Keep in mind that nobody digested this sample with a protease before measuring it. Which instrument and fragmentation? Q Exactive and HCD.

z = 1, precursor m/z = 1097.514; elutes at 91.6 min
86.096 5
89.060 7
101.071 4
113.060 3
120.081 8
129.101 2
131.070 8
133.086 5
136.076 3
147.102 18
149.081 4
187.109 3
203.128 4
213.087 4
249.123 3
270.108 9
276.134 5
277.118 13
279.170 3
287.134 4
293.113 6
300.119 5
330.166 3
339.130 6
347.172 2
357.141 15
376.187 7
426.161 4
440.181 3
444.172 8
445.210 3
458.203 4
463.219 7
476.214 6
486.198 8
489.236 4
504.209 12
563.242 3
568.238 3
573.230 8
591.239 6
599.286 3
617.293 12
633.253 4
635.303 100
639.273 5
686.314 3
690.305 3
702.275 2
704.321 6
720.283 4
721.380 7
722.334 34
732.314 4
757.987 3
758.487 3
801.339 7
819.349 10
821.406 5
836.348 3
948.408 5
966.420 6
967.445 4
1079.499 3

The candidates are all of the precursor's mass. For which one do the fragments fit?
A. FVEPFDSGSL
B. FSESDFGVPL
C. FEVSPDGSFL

C.

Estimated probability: 99%
Ions assigned: {"635.303": "y6", "722.334": "y7", "357.141": "int(SPDG)", "277.118": "b2", "504.209": "int(PDGSF)", "617.293": "y6-H2O", "819.349": "b8", "270.108": "int(PDG)", "120.081": "immonium F", "801.339": "b8-H2O", "463.219": "b4", "376.187": "b3", "966.420": "b9", "704.321": "y7-H2O", "948.408": "b9-H2O", "300.119": "int(SPD)", "86.096": "immonium L/I", "821.406": "y8", "213.087": "int(PD)", "732.314": "b7", "249.123": "a2", "187.109": "int(VS)", "1079.499": "precursor-H2O", "279.170": "y2"}